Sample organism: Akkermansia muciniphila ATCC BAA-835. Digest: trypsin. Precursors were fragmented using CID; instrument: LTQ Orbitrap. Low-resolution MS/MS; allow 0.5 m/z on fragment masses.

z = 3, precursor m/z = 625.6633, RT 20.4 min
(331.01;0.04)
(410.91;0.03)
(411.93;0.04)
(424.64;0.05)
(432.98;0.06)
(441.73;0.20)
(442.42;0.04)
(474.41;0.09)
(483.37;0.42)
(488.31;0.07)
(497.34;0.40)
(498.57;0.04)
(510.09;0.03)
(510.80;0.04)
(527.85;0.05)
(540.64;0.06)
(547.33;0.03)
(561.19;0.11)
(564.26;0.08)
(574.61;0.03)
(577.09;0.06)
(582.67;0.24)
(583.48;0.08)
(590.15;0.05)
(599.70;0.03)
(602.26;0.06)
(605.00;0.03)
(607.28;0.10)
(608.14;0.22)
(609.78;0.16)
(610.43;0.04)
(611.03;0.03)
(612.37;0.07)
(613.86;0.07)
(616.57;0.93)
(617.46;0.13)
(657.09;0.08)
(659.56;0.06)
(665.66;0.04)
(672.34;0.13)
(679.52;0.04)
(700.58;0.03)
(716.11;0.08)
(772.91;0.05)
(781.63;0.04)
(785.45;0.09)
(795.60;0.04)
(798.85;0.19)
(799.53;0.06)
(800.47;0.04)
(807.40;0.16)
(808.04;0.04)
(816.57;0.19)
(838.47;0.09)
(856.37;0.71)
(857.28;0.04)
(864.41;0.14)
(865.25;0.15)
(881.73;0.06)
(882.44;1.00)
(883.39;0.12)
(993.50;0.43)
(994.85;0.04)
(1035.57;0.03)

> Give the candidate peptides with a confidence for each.
1) ERIEEAAGHPLNLNSPK 99%

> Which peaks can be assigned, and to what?
441.73	y8(2+)
497.34	b9(2+)
582.67	y16(3+)
602.26	b11(2+)
609.78	y12(2+)
672.34	y6
772.91	b14(2+)
785.45	y7
807.40	b15-H2O(2+)
816.57	b15(2+)
838.47	b8-H2O
856.37	b8
857.28	b8+i
882.44	y8
883.39	y8+i
993.50	b9

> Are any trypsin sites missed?
Yes: after R2 (1 in all).

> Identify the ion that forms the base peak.
mz=882.44; ion=y8; description=the last 8 residues (PLNLNSPK), charge 1+

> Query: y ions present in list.
y6, y7, y8, y12 and y16.